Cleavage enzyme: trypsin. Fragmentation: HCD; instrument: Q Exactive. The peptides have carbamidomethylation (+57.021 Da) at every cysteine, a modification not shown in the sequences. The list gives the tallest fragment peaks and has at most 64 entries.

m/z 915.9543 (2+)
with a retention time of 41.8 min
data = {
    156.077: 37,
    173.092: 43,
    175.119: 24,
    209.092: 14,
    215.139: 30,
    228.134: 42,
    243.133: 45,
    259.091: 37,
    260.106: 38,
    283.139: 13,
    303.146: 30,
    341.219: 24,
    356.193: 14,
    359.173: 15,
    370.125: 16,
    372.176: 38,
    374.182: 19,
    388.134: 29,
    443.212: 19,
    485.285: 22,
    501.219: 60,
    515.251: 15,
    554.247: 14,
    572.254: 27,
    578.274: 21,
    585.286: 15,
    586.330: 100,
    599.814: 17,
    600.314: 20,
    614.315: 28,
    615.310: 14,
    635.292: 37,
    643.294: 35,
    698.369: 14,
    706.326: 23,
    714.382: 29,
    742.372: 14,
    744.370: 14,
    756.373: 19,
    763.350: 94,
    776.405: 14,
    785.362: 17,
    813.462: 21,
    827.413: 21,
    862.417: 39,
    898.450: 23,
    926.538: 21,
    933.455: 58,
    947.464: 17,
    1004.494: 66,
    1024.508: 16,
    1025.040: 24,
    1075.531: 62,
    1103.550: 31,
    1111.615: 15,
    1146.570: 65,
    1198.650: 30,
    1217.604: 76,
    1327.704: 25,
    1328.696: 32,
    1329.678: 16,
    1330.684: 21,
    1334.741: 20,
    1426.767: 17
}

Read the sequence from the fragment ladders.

The neutral mass calculated from the precursor m/z 915.9543 and charge 2+ is 1829.894 Da.

y ladder, starting at 19.018 for water plus a proton, read from the C-terminus:
y1 156.077: +137.059 = H
y2 303.146: +147.069 = F
y3 374.182: +71.036 = A
y5 578.274: +204.092 = a gap that may be F + G (this step gives no order)
y6 635.292: +57.018 = G
y7 706.326: +71.034 = A
y8 763.350: +57.024 = G
y9 862.417: +99.067 = V
y10 933.455: +71.038 = A
y11 1004.494: +71.039 = A
y12 1075.531: +71.037 = A
y13 1146.570: +71.039 = A
y14 1217.604: +71.034 = A
y15 1330.684: +113.080 = L/I
Delta (MH+ - last y): 500.22 = a stretch that the mass alone does not identify

Start at 1.007 (a proton) and follow the b series from the N-terminus:
b2 243.133: +242.126 = a gap that may be E + L/I, or K + N (this step gives no order)
b3 372.176: +129.043 = E
b4 501.219: +129.043 = E
b? 756.373: +255.154 = a gap that may be R + V (this step gives no order)
b? 827.413: +71.040 = A
b? 898.450: +71.037 = A

From these steps alone: (242.126 Da)EELAAAAAVGAG(204.092 Da)AFH. Leu and Ile weigh the same, so both are written L.

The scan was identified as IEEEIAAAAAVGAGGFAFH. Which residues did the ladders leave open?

The gap of 242.126 is IE, calculated 242.127.
The gap of 204.092 is GF, calculated 204.090.
The whole peptide comes to 1829.895 Da, against 1829.894 measured.

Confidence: almost certain, 99%
Fragment matches:
mz,ion
156.08,y1
215.14,a2
228.13,int AVG
243.13,b2
259.09,int EE
303.15,y2
370.13,int EEE-H2O
372.18,b3
374.18,y3
388.13,int EEE
443.21,int EEIA
501.22,b4
578.27,y5
635.29,y6
706.33,y7
756.37,b7
763.35,y8
827.41,b8
862.42,y9
898.45,b9
933.46,y10
1004.49,y11
1075.53,y12
1146.57,y13
1217.60,y14
1330.68,y15